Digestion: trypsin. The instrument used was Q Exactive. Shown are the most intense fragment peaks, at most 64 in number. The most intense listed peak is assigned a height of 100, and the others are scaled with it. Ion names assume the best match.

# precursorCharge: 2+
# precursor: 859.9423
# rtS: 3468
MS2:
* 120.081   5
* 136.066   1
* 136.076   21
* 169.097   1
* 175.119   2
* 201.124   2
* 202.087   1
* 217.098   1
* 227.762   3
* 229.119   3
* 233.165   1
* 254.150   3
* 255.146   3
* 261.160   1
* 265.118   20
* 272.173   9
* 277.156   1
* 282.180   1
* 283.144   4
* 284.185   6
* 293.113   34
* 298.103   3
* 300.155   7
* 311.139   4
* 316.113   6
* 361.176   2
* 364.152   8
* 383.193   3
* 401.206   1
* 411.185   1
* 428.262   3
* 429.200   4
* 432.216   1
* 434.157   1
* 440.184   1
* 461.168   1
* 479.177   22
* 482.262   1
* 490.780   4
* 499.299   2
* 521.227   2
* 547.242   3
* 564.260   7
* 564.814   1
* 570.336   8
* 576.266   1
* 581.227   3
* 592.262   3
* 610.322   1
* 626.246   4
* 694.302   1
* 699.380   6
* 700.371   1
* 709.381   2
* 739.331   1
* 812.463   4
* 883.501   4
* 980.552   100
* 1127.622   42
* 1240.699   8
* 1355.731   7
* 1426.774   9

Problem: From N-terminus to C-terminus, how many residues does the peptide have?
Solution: Peptide length = 16 residues.

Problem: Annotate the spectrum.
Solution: y1 at 175.119 | y2 at 272.173 | y4 at 428.262 | y5 at 499.299 | y6 at 570.336 | y7 at 699.380 | y8 at 812.463 | y9 at 883.501 | y10 at 980.552 | y10++ at 490.780 | y11 at 1127.622 | y12 at 1240.699 | y13 at 1355.731 | y14 at 1426.774 | b2 at 293.113 | b3 at 364.152 | b4 at 479.177 | b5 at 592.262 | b6 at 739.331 | y2-NH3 at 255.146 | y10-NH3++ at 482.262 | b4-H2O at 461.168 | a2 at 265.118 | internal PA at 169.097 | internal DI-CO at 201.124 | internal DI at 229.119 | internal IF-CO at 233.165 | internal GVP at 254.150 | internal IF at 261.160 | internal PAL at 282.180 | internal EAD-H2O at 298.103 | internal ADI at 300.155 | internal EAD at 316.113 | internal EADI at 429.200 | F immonium at 120.081 | Y immonium at 136.076

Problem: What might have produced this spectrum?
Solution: {"YEADIFPALEAAGVPR": "99%"}

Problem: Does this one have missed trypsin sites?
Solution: There are none.

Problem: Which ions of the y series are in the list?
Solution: y1, y2, y4, y5, y6, y7, y8, y9, y10, y11, y12, y13 and y14.